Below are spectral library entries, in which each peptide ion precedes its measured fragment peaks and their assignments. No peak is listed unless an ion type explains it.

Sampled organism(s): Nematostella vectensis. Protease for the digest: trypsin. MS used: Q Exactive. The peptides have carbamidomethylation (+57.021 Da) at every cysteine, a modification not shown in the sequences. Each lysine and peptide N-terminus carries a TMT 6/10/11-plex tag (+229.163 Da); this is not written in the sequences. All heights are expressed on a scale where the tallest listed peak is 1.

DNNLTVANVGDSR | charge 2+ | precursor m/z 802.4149
MZ = 112.0870 | rel = 0.04 | annotation = imm R-NH3
MZ = 158.0921 | rel = 0.05 | annotation = y1-NH3
MZ = 175.1189 | rel = 0.15 | annotation = y1
MZ = 230.1697 | rel = 0.21 | annotation = cleaved tag
MZ = 245.1240 | rel = 0.06 | annotation = y2-NH3
MZ = 262.1503 | rel = 1.00 | annotation = y2
MZ = 285.1550 | rel = 0.02 | annotation = internal VAN
MZ = 345.1963 | rel = 0.13 | annotation = b1
MZ = 417.1718 | rel = 0.03 | annotation = y4-NH3
MZ = 431.2438 | rel = 0.03 | annotation = a2
MZ = 434.1985 | rel = 0.02 | annotation = y4
MZ = 459.2392 | rel = 0.06 | annotation = b2
MZ = 545.2871 | rel = 0.04 | annotation = a3
MZ = 573.2818 | rel = 0.13 | annotation = b3
MZ = 630.2814 | rel = 0.02 | annotation = y6-NH3
MZ = 647.3088 | rel = 0.03 | annotation = y6
MZ = 658.3701 | rel = 0.07 | annotation = a4
MZ = 686.3657 | rel = 0.13 | annotation = b4
MZ = 718.3466 | rel = 0.06 | annotation = y7
MZ = 759.4178 | rel = 0.02 | annotation = a5
MZ = 769.4025 | rel = 0.12 | annotation = b5-H2O
MZ = 787.4127 | rel = 0.17 | annotation = b5
MZ = 793.4080 | rel = 0.08 | annotation = precursor-H2O 2+
MZ = 793.8997 | rel = 0.17 | annotation = precursor-NH3 2+
MZ = 858.4880 | rel = 0.02 | annotation = a6
MZ = 868.4704 | rel = 0.09 | annotation = b6-H2O
MZ = 886.4813 | rel = 0.12 | annotation = b6
MZ = 918.4608 | rel = 0.10 | annotation = y9
MZ = 957.5178 | rel = 0.11 | annotation = b7
MZ = 1031.5449 | rel = 0.05 | annotation = y10
MZ = 1071.5607 | rel = 0.11 | annotation = b8
MZ = 1145.5884 | rel = 0.04 | annotation = y11
MZ = 1170.6293 | rel = 0.04 | annotation = b9
MZ = 1242.6000 | rel = 0.02 | annotation = y12-NH3
MZ = 1259.6310 | rel = 0.12 | annotation = y12
MZ = 1325.6514 | rel = 0.03 | annotation = b11-NH3
MZ = 1342.6781 | rel = 0.15 | annotation = b11
Match confidence: confident

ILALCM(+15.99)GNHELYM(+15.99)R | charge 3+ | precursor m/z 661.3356
MZ = 110.0713 | rel = 0.94 | annotation = imm H
MZ = 112.0869 | rel = 0.08 | annotation = imm R-NH3
MZ = 133.0427 | rel = 0.46 | annotation = imm C(cam)
MZ = 136.0754 | rel = 0.17 | annotation = imm Y
MZ = 158.0919 | rel = 0.11 | annotation = y1-NH3
MZ = 175.1185 | rel = 0.37 | annotation = y1
MZ = 230.1695 | rel = 0.64 | annotation = cleaved tag
MZ = 258.1553 | rel = 0.10 | annotation = y2-CH4SO
MZ = 315.2581 | rel = 0.17 | annotation = a1
MZ = 343.2532 | rel = 0.32 | annotation = b1
MZ = 421.2182 | rel = 0.18 | annotation = y3-CH4SO
MZ = 456.3371 | rel = 0.36 | annotation = b2
MZ = 485.2162 | rel = 0.06 | annotation = y3
MZ = 527.3740 | rel = 1.00 | annotation = b3
MZ = 534.3019 | rel = 0.41 | annotation = y4-CH4SO
MZ = 598.2984 | rel = 0.13 | annotation = y4
MZ = 612.4621 | rel = 0.06 | annotation = a4
MZ = 640.4573 | rel = 0.75 | annotation = b4
MZ = 663.3439 | rel = 0.46 | annotation = y5-CH4SO
MZ = 727.3408 | rel = 0.12 | annotation = y5
MZ = 772.4924 | rel = 0.10 | annotation = a5
MZ = 800.4016 | rel = 0.52 | annotation = y6-CH4SO
MZ = 800.4861 | rel = 0.26 | annotation = b5
MZ = 914.4457 | rel = 0.10 | annotation = y7-CH4SO
MZ = 971.4660 | rel = 0.24 | annotation = y8-CH4SO
MZ = 1054.5880 | rel = 0.16 | annotation = b8-CH4SO
MZ = 1191.6439 | rel = 0.12 | annotation = b9-CH4SO
MZ = 1255.6426 | rel = 0.12 | annotation = b9
MZ = 1320.6855 | rel = 0.24 | annotation = b10-CH4SO
MZ = 1356.6907 | rel = 0.06 | annotation = a10
MZ = 1384.6866 | rel = 0.18 | annotation = b10
MZ = 1433.7714 | rel = 0.13 | annotation = b11-CH4SO
MZ = 1497.7699 | rel = 0.13 | annotation = b11
Match confidence: confident

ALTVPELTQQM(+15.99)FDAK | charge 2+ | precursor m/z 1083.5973
MZ = 199.1071 | rel = 0.02 | annotation = internal PE-CO
MZ = 227.1018 | rel = 0.09 | annotation = internal PE
MZ = 230.1128 | rel = 0.02 | annotation = internal TQ
MZ = 230.1694 | rel = 0.52 | annotation = cleaved tag
MZ = 273.2113 | rel = 0.18 | annotation = a1
MZ = 301.2061 | rel = 0.46 | annotation = b1
MZ = 340.1852 | rel = 0.06 | annotation = internal PEL
MZ = 376.2744 | rel = 0.22 | annotation = y1
MZ = 386.2950 | rel = 0.11 | annotation = a2
MZ = 414.2899 | rel = 0.41 | annotation = b2
MZ = 441.2329 | rel = 0.02 | annotation = internal PELT
MZ = 447.3114 | rel = 0.67 | annotation = y2
MZ = 487.3427 | rel = 0.08 | annotation = a3
MZ = 497.3267 | rel = 0.20 | annotation = b3-H2O
MZ = 515.3372 | rel = 1.00 | annotation = b3
MZ = 562.3376 | rel = 0.10 | annotation = y3
MZ = 569.2907 | rel = 0.02 | annotation = internal PELTQ
MZ = 586.4105 | rel = 0.17 | annotation = a4
MZ = 596.3948 | rel = 0.24 | annotation = b4-H2O
MZ = 614.4051 | rel = 0.58 | annotation = b4
MZ = 697.3481 | rel = 0.03 | annotation = internal PELTQQ
MZ = 709.4055 | rel = 0.09 | annotation = y4
MZ = 792.4424 | rel = 0.11 | annotation = y5-CH4SO
MZ = 812.5032 | rel = 0.02 | annotation = a6
MZ = 840.4999 | rel = 0.08 | annotation = b6
MZ = 856.4404 | rel = 0.02 | annotation = y5
MZ = 920.5023 | rel = 0.04 | annotation = y6-CH4SO
MZ = 953.5841 | rel = 0.04 | annotation = b7
MZ = 1048.5594 | rel = 0.03 | annotation = y7-CH4SO
MZ = 1051.5950 | rel = 0.06 | annotation = precursor-CH4SO 2+
MZ = 1054.6312 | rel = 0.02 | annotation = b8
MZ = 1149.6066 | rel = 0.05 | annotation = y8-CH4SO
MZ = 1182.6890 | rel = 0.02 | annotation = b9
MZ = 1262.6912 | rel = 0.02 | annotation = y9-CH4SO
MZ = 1488.7844 | rel = 0.18 | annotation = y11-CH4SO
MZ = 1552.7837 | rel = 0.04 | annotation = y11
Match confidence: confident

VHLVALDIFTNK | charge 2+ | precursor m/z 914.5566
MZ = 110.0709 | rel = 0.18 | annotation = imm H
MZ = 120.0803 | rel = 0.03 | annotation = imm F
MZ = 223.1540 | rel = 0.10 | annotation = internal HL-CO
MZ = 230.1688 | rel = 1.00 | annotation = cleaved tag
MZ = 251.1487 | rel = 0.14 | annotation = internal HL
MZ = 301.2419 | rel = 0.30 | annotation = a1
MZ = 329.2365 | rel = 0.49 | annotation = b1
MZ = 350.2164 | rel = 0.05 | annotation = internal HLV
MZ = 376.2734 | rel = 0.23 | annotation = y1
MZ = 421.2531 | rel = 0.05 | annotation = internal HLVA
MZ = 438.3000 | rel = 0.09 | annotation = a2
MZ = 466.2949 | rel = 0.56 | annotation = b2
MZ = 473.2889 | rel = 0.02 | annotation = y2-NH3
MZ = 490.3161 | rel = 0.14 | annotation = y2
MZ = 551.3836 | rel = 0.09 | annotation = a3
MZ = 579.3784 | rel = 0.38 | annotation = b3
MZ = 591.3626 | rel = 0.17 | annotation = y3
MZ = 650.4525 | rel = 0.03 | annotation = a4
MZ = 678.4456 | rel = 0.23 | annotation = b4
MZ = 738.4304 | rel = 0.16 | annotation = y4
MZ = 749.4822 | rel = 0.15 | annotation = b5
MZ = 851.5138 | rel = 0.15 | annotation = y5
MZ = 862.5662 | rel = 0.05 | annotation = b6
MZ = 966.5403 | rel = 0.10 | annotation = y6
MZ = 977.5928 | rel = 0.16 | annotation = b7
MZ = 1079.6226 | rel = 0.08 | annotation = y7
MZ = 1090.6777 | rel = 0.03 | annotation = b8
MZ = 1150.6606 | rel = 0.14 | annotation = y8
MZ = 1249.7283 | rel = 0.09 | annotation = y9
MZ = 1362.8108 | rel = 0.04 | annotation = y10
MZ = 1499.8677 | rel = 0.03 | annotation = y11
Match confidence: confident

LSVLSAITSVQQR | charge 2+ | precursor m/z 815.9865
MZ = 101.0708 | rel = 0.07 | annotation = imm Q
MZ = 112.0866 | rel = 0.06 | annotation = imm R-NH3
MZ = 158.0916 | rel = 0.10 | annotation = y1-NH3
MZ = 175.1181 | rel = 0.37 | annotation = y1
MZ = 230.1690 | rel = 1.00 | annotation = cleaved tag
MZ = 286.1495 | rel = 0.09 | annotation = y2-NH3
MZ = 303.1758 | rel = 0.06 | annotation = y2
MZ = 315.2576 | rel = 0.33 | annotation = a1
MZ = 343.2523 | rel = 0.48 | annotation = b1
MZ = 402.2895 | rel = 0.07 | annotation = a2
MZ = 412.2739 | rel = 0.04 | annotation = b2-H2O
MZ = 414.2076 | rel = 0.07 | annotation = y3-NH3
MZ = 430.2842 | rel = 0.45 | annotation = b2
MZ = 431.2339 | rel = 0.05 | annotation = y3
MZ = 501.3575 | rel = 0.16 | annotation = a3
MZ = 511.3417 | rel = 0.08 | annotation = b3-H2O
MZ = 529.3522 | rel = 0.36 | annotation = b3
MZ = 614.4408 | rel = 0.04 | annotation = a4
MZ = 617.3337 | rel = 0.07 | annotation = y5
MZ = 642.4355 | rel = 0.27 | annotation = b4
MZ = 711.4580 | rel = 0.04 | annotation = b5-H2O
MZ = 718.3806 | rel = 0.13 | annotation = y6
MZ = 729.4667 | rel = 0.19 | annotation = b5
MZ = 782.4937 | rel = 0.17 | annotation = b6-H2O
MZ = 800.5037 | rel = 0.29 | annotation = b6
MZ = 831.4634 | rel = 0.11 | annotation = y7
MZ = 902.5002 | rel = 0.14 | annotation = y8
MZ = 913.5872 | rel = 0.18 | annotation = b7
MZ = 989.5322 | rel = 0.40 | annotation = y9
MZ = 1014.6342 | rel = 0.08 | annotation = b8
MZ = 1083.6560 | rel = 0.10 | annotation = b9-H2O
MZ = 1101.6674 | rel = 0.07 | annotation = b9
MZ = 1102.6162 | rel = 0.37 | annotation = y10
MZ = 1182.7234 | rel = 0.09 | annotation = b10-H2O
MZ = 1201.6832 | rel = 0.18 | annotation = y11
MZ = 1288.7147 | rel = 0.58 | annotation = y12
MZ = 1328.7915 | rel = 0.04 | annotation = b11
Match confidence: confident